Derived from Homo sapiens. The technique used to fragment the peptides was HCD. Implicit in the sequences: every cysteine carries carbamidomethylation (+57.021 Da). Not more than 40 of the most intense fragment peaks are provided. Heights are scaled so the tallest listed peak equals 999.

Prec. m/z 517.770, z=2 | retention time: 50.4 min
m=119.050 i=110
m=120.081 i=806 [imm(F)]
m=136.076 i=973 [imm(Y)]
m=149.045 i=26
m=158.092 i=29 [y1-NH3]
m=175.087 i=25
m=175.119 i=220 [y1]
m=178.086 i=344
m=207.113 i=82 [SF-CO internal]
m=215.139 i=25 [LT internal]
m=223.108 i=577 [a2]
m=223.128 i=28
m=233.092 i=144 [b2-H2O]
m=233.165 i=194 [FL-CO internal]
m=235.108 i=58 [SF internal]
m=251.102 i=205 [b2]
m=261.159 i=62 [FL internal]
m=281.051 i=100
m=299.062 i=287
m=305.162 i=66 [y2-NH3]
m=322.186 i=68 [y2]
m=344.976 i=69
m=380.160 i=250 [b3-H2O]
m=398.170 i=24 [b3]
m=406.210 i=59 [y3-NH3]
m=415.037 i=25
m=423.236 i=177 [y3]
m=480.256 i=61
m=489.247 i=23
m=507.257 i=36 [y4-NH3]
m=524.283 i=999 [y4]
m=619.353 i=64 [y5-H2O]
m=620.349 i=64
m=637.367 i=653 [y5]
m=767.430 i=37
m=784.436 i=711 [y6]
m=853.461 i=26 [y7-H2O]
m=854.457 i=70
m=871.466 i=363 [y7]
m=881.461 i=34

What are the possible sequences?
YSFLTTFR (99%)